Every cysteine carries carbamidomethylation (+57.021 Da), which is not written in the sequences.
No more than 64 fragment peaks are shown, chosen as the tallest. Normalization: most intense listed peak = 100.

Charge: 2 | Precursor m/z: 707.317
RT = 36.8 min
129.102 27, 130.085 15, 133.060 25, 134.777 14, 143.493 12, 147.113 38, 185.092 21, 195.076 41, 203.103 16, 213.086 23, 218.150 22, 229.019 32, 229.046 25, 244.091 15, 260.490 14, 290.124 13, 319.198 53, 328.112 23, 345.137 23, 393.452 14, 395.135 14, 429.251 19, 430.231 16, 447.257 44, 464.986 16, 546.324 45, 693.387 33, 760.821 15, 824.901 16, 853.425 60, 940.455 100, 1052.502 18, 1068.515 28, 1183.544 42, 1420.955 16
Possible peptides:
- ETDQSCFVQTAK	99%
Modified residues: only the fixed ones; Molecular formula: C58H92N16O23S; Calculated mass: 1412.6242 Da; Protein: E3 ubiquitin-protein ligase TRIM36 (TRIM36, Q9NQ86); Position in protein: 358-369; Precursor neutral mass: 1412.619 Da
Peak assignments: y1-H2O 129.10, y1-NH3 130.09, y1 147.11, a2 203.10, b2-H2O 213.09, y2 218.15, int DQ 244.09, y3 319.20, b3-H2O 328.11, y4-H2O 429.25, y4-NH3 430.23, y4 447.26, y5 546.32, y6 693.39, y7 853.43, y8 940.46, y9 1068.52, y10 1183.54

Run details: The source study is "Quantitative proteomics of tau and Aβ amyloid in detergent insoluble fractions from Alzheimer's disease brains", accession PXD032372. The sample derives from Homo sapiens. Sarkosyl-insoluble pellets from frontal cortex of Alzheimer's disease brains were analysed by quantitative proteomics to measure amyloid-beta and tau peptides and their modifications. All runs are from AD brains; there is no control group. Conditions of this sample: material: frontal cortex; clinical group: Alzheimer's disease. Proteins were cut into peptides with trypsin. Measured on Orbitrap Eclipse (HCD).